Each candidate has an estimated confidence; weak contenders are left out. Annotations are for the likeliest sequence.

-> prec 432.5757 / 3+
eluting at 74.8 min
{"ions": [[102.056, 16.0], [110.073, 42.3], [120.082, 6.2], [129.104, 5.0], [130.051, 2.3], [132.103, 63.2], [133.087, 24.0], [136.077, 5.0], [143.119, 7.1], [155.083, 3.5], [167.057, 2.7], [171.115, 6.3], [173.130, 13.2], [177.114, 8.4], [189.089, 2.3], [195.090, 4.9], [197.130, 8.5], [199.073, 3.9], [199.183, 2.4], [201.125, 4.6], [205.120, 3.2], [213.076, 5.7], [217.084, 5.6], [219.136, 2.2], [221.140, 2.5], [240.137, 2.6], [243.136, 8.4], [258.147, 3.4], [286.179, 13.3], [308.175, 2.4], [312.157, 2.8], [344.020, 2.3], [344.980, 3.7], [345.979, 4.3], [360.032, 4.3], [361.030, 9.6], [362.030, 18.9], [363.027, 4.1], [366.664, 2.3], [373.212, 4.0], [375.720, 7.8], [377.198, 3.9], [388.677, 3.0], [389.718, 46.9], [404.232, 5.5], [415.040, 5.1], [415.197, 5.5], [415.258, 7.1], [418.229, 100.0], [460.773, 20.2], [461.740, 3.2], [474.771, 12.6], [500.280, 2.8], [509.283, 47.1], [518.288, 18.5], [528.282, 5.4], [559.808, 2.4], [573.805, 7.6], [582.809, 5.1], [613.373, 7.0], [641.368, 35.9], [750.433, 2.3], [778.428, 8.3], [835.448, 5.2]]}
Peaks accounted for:
132.103	y1
518.288	y5
415.197	b3
528.282	b4
641.368	b5
778.428	b6
389.718	b6²⁺
835.448	b7
418.229	b7²⁺
474.771	b8²⁺
582.809	b10²⁺
243.136	y2-H2O
500.280	y5-H2O
509.283	b9-H2O²⁺
573.805	b10-H2O²⁺
613.373	a5
750.433	a6
143.119	internal-GI-CO
171.115	internal-GI
173.130	internal-IS-CO
189.089	internal-SE-CO
195.090	internal-HG
199.073	internal-SE-H2O
201.125	internal-IS
217.084	internal-SE
240.137	internal-GIS-H2O
258.147	internal-GIS
308.175	internal-LHG
102.056	E immonium
110.073	H immonium
Proposed peptides:
1) REELLHGISEL (prob. 0.99)
Modifications: none | Chemical formula: C56H94N16O19 | Precursor mass error: +13.2 ppm | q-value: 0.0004 | Species: Homo sapiens | Stretches of unproven order: R1-E3, S9-E10

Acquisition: The sample under study is from Homo sapiens. HLA-I complexes immunoprecipitated with cross-linked W6/32 antibody from 10^8 cells, C18 desalting, iRT spike-in; Easy-nLC 1200 with 450 mm C18 column, 120 min gradient, Q Exactive HF-X, DDA Top20 and DIA. Sample conditions: strain: HAP1; material: cultured cells; extract: HLA class I immunopeptides (W6/32 immunoprecipitation). No protease step here; the peptides were measured undigested. Fragmentation = HCD.